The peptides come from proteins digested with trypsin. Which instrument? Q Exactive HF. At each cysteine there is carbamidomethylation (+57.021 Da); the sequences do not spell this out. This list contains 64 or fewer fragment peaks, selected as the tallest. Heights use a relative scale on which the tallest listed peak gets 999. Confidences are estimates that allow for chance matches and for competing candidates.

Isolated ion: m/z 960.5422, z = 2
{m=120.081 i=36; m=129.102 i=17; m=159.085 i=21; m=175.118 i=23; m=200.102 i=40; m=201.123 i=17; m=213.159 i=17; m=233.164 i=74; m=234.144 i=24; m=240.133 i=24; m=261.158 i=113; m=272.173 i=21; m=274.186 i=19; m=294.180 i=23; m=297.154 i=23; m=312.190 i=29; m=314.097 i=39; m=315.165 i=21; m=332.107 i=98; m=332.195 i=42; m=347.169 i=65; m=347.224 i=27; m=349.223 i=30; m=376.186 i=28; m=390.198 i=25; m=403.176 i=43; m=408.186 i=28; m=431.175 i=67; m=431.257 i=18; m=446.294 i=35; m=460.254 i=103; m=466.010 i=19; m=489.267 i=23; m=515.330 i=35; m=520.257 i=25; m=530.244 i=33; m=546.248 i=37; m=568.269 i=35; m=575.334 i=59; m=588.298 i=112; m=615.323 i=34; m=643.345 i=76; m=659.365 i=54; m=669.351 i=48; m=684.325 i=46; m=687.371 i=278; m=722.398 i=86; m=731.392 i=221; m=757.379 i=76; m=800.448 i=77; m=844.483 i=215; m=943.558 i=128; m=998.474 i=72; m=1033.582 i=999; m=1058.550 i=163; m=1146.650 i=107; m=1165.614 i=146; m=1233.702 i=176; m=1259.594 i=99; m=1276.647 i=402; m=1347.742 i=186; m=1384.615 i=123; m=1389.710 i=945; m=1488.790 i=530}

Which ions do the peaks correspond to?
234.144 [y2], 347.224 [y3], 446.294 [y4], 575.334 [y5], 722.398 [y6], 1033.582 [y9], 1233.702 [y11], 1347.742 [y12], 261.158 [b2], 332.195 [b3], 460.254 [b4], 687.371 [b6], 129.102 [y1-H2O], 757.379 [b7-NH3], 233.164 [a2], 294.180 [LPT-H2O internal], 297.154 [INS-H2O internal], 312.190 [LPT internal], 315.165 [INS internal], 347.169 [FAQ internal], 376.186 [FEV internal], 390.198 [LFE internal], 489.267 [LFEV internal], 588.298 [PTLFE internal], 120.081 [Imm-F]

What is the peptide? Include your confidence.
1) LFAQINSLPTLFEVISK | confident

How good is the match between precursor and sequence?
We calculate m/z 960.5457, so the error is -3.6 ppm.

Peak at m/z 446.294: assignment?
Ion: y4. m/z: 446.294. Corresponds to the last 4 residues (VISK), charge 1+.

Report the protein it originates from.
Alfin N-terminal domain-containing protein (PPAR00522_LOCUS1895, A0A7S0YAB0, Polytomella parva), residues 116 to 132.